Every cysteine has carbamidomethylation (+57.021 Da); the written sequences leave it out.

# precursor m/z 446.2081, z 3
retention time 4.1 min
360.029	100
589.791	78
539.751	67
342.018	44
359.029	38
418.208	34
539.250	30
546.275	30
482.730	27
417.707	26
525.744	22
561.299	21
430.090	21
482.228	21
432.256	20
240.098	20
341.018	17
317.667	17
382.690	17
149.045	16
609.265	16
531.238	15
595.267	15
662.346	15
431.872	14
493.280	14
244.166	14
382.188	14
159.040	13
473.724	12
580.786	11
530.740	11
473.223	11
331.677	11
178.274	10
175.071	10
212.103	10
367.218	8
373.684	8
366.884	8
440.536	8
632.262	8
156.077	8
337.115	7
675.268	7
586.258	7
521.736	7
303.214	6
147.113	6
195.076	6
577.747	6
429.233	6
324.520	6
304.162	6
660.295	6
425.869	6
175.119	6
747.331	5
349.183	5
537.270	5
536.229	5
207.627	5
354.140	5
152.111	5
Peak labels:
m/z 147.113: y1
m/z 152.111: y2^2
m/z 159.040: b1
m/z 207.627: y3-H2O^2
m/z 303.214: y2
m/z 331.677: y5^2
m/z 432.256: y3
m/z 440.536: prec-NH3^3
m/z 537.270: y9-H2O^2
m/z 546.275: y9^2
m/z 561.299: y4
m/z 580.786: y10-H2O^2
m/z 589.791: y10^2
m/z 662.346: y5
m/z 675.268: b6
Interpretation: [+43.0058]-DSSRGETEERK
Estimated confidence: 85%
Molecular formula: C50H85N19O24; Calculated mass: 1335.6015 Da; Precursor error: +0.7 ppm; Share of listed intensity explained: 23%; Backbone bonds with an ion: 7 of 10; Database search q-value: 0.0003; Stretches of unproven order: S3-E6

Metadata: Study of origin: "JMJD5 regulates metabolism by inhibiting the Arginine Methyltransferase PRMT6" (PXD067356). The study's record names Homo sapiens and Mus musculus. Sample conditions: genotype: JMJD5 wild type. Digestion: trypsin. The instrument in this experiment was Orbitrap Fusion Lumos; ions were fragmented by HCD.